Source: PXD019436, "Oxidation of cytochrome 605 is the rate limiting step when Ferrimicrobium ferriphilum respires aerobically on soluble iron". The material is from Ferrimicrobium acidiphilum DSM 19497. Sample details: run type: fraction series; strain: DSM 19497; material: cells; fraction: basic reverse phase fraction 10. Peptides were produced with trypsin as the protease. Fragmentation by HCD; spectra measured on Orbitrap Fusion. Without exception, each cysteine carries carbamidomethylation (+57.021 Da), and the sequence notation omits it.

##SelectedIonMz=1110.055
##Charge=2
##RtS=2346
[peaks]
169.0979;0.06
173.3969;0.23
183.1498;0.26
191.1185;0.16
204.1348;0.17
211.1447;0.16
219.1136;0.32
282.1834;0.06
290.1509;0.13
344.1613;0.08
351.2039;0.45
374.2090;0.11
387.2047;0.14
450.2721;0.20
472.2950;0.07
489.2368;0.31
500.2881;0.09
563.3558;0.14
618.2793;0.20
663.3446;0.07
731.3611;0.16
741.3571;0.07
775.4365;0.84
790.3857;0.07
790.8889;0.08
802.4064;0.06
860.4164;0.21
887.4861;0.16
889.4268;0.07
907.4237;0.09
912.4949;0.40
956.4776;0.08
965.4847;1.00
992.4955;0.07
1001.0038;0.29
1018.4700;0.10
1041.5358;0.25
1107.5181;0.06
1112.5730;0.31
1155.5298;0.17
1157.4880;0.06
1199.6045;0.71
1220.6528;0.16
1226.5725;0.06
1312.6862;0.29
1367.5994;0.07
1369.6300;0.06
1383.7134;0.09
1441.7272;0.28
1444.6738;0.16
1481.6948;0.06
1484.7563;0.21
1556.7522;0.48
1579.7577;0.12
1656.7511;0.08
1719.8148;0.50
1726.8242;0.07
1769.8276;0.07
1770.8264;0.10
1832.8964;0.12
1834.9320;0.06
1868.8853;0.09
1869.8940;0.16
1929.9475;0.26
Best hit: AFAPIYDELSAEHPDIVFGK
Probability: 99%
Mods: none | Chemical formula: C104H151N23O31 | Calculated mass: 2218.0946 Da | Protein match: Thioredoxin (trxC, A0A0D8FYM1) | Residues: 35-54 | Taxon: Ferrimicrobium acidiphilum | Order taken from the database: A1-F2, P14-D15, G19-K20
Matched peaks:
965.48,y17²⁺
775.44,y7
1199.60,y11
1719.81,y15
1556.75,y14
351.20,y3
912.49,y8
219.11,b2
489.24,PIYD internal
1112.57,y10
1001.00,y18²⁺
1312.69,y12
1441.73,y13
183.15,PI-CO internal
1929.95,y17
1041.54,y9
860.42,y15²⁺
618.28,PIYDE internal
450.27,y4
204.13,y2
191.12,a2
1444.67,b13
211.14,PI internal
1869.89,b17 M+1
731.36,PIYDEL internal
563.36,y5
387.20,b4
290.15,b3
1832.90,y16
374.21,PIY internal
1770.83,b16 M+1
1868.89,b17
907.42,b8
500.29,b5
1656.75,b15
956.48,y17-H2O²⁺
1769.83,b16
992.50,y18-NH3²⁺
472.30,a5
663.34,b6
1107.52,b10
282.18,API internal
169.10,AP internal